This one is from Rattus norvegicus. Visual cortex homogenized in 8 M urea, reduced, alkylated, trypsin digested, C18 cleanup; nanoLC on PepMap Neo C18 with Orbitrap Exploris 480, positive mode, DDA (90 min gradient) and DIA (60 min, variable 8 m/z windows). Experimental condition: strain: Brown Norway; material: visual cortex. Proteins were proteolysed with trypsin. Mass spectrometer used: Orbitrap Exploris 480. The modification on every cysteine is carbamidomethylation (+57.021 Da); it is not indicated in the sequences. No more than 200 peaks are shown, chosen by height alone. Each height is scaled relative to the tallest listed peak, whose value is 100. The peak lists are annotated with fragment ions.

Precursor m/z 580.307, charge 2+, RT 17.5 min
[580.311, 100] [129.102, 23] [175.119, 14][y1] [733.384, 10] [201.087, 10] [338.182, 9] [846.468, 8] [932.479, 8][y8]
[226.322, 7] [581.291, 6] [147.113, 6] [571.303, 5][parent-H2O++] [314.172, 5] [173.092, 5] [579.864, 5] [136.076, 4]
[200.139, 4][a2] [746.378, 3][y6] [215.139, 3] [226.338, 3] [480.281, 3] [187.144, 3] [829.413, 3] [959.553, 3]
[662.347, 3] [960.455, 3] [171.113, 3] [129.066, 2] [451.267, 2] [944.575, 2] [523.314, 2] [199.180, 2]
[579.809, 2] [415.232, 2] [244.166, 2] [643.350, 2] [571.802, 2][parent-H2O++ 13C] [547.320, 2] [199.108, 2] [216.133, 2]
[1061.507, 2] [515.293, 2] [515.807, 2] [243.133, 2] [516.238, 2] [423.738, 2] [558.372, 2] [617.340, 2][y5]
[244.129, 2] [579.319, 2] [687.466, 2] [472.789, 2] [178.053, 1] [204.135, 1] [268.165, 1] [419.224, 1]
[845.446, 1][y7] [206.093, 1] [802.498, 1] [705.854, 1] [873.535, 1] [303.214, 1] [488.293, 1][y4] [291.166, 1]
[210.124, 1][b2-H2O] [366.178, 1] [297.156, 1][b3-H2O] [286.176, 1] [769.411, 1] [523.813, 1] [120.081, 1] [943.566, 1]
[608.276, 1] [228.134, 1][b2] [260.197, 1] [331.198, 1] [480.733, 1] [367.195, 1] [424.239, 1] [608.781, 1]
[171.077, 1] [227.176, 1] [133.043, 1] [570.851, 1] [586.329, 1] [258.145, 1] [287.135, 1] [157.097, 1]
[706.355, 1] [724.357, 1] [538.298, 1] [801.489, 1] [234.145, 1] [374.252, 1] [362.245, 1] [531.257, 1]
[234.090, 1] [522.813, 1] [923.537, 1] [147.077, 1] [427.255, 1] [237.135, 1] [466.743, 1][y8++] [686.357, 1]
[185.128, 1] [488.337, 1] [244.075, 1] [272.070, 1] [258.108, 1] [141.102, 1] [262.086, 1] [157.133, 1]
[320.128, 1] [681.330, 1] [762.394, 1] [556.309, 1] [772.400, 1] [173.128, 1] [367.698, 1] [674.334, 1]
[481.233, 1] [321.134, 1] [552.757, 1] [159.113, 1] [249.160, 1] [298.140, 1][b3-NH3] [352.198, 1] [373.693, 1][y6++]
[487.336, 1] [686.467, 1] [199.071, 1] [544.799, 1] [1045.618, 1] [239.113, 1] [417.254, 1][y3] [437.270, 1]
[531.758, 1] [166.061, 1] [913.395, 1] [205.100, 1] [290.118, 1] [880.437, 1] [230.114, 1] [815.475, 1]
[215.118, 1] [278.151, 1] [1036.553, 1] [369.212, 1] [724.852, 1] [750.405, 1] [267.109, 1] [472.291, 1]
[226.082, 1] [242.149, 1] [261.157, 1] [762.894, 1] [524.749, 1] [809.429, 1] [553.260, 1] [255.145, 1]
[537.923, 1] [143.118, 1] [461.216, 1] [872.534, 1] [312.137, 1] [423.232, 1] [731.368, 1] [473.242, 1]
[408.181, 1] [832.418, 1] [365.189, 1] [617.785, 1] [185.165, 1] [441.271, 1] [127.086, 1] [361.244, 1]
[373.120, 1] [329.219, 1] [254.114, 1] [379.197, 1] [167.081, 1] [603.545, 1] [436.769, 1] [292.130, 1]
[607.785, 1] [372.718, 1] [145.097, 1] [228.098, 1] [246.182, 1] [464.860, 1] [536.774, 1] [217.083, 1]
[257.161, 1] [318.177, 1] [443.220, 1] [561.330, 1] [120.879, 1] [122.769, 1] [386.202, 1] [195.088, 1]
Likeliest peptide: QVSVEEAKNR (98%)
Elemental formula: C47H82N16O18
Calculated mass: 1158.5993 Da
Cleavages seen: 7 of 9
Precursor neutral mass: 1158.599 Da